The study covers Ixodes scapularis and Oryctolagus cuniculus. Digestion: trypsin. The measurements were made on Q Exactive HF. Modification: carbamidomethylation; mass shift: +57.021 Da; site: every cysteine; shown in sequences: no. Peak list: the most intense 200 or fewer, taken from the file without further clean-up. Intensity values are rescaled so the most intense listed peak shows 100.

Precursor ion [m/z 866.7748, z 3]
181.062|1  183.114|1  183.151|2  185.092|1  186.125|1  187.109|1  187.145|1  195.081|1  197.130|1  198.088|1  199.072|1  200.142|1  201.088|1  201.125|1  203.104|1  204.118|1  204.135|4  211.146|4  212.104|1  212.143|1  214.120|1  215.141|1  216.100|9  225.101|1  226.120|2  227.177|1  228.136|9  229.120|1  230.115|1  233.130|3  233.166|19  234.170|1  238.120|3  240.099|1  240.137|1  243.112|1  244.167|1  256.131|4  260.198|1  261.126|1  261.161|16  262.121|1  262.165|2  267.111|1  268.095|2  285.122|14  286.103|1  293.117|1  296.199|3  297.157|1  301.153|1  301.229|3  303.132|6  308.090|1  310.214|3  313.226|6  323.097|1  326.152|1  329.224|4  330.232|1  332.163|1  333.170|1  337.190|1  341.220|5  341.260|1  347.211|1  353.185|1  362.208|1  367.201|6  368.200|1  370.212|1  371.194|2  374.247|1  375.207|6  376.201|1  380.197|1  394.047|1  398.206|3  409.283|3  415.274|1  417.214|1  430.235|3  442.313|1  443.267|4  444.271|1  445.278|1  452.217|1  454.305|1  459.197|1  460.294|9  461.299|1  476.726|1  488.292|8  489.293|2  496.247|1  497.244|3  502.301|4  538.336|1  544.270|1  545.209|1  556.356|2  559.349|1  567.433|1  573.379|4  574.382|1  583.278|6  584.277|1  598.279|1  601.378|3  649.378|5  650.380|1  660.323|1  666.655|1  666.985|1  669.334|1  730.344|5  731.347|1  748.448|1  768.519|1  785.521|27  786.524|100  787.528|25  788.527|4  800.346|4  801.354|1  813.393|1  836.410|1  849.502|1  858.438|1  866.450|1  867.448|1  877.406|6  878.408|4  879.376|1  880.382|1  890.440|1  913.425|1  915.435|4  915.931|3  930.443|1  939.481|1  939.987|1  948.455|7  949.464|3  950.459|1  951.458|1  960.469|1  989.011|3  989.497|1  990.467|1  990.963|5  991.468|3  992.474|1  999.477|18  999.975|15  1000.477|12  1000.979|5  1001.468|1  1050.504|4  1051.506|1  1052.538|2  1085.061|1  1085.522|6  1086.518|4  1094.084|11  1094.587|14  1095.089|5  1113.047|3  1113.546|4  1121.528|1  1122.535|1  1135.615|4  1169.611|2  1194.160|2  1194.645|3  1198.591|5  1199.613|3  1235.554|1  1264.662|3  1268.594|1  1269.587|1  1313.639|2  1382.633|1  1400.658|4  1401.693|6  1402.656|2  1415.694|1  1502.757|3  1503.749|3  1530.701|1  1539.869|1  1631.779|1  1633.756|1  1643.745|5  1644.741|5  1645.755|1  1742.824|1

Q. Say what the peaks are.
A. y2 204.135, y3 367.201, y4 496.247, y5 583.278, y6 730.344, y7 877.406, y8 948.455, y9 1085.522, y10 1198.591, y11 1313.639, y12 1400.658, y14 1643.745, y15 1742.824, y16++ 915.435, y18++ 999.477, y21++ 1113.047, b2 261.161, b3 374.247, b5 488.292, b6 601.378, y2-H2O 186.125, y2-NH3 187.109, y8-H2O 930.443, y12-H2O 1382.633, y18-H2O++ 990.467, y18-NH3++ 990.963, a2 233.166, a5 460.294, a6 573.379, internal LGG 228.136, internal PAS-H2O 238.120, internal PAS 256.131, internal SVN 301.153, internal LGGL 341.220, internal FLGG 375.207, a2 iso1 234.170, b2 iso1 262.165, y3 iso1 368.200, a5 iso1 461.299, b5 iso1 489.293, a6 iso1 574.382, y5 iso1 584.277, y6 iso1 731.347, y7 iso1 878.408, y16++ iso1 915.931, y8 iso1 949.464, y18-NH3++ iso1 991.468, y18++ iso1 999.975, y18++ iso2 1000.477, y18++ iso3 1000.979, y9 iso1 1086.518, y21++ iso1 1113.546, y14 iso1 1644.741, y14 iso2 1645.755

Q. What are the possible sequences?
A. IFLGGLPASVNESDLHAFFSEYGK - 0.99

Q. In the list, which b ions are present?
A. b2, b3, b5 and b6.